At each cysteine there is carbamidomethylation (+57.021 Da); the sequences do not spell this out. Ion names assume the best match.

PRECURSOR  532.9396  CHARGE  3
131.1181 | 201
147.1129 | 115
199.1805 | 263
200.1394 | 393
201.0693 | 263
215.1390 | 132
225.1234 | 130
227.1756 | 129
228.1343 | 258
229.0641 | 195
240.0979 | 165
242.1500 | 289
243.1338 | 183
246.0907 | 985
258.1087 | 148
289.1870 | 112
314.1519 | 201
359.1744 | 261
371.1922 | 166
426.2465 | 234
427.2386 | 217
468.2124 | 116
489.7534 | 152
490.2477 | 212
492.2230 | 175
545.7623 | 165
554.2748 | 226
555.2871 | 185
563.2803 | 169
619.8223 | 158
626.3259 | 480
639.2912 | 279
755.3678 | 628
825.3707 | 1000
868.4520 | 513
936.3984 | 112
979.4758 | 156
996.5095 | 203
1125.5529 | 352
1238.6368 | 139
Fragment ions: y1 (147.1129), y3 (289.1870), y4 (426.2465), y5 (555.2871), y6 (626.3259), y7 (755.3678), y8 (868.4520), y9 (996.5095), y10 (1125.5529), y10++ (563.2803), y11 (1238.6368), y11++ (619.8223), b2 (246.0907), b3 (359.1744), y2-H2O (200.1394), y9-NH3 (979.4758), y9-H2O++ (489.7534), y9-NH3++ (490.2477), y10-H2O++ (554.2748), b2-NH3 (229.0641), int II-CO (199.1805), int IE-CO (215.1390), int IE-H2O (225.1234), int II (227.1756), int NI (228.1343), int EQ-H2O (240.0979), int QL (242.1500), int IE (243.1338), int EQ (258.1087), int IEQ (371.1922)
First choice: MNIIEQLEAEHAAK
Confidence in the match: 99%
Close rivals: none
Modified residues: none
Calculated mass: 1595.7977 Da
Precursor error: -0.5 ppm
Share of listed intensity explained: 74%
Bond coverage: 11 of 13
From protein: Large ribosomal subunit protein bL19 (rplS, A0A3G8M4M1)
Location: 1-14
Neutral mass: 1595.797 Da
Residues whose order the peaks leave open: M1-N2

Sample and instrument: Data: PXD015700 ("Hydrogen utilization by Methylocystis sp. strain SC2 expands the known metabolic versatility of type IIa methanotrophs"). The sample under study is from Methylocystis hydrogenophila. Sample details: strain: SC2; material: cells. The protein sample was treated with trypsin for digestion. The instrument in this experiment was Q Exactive.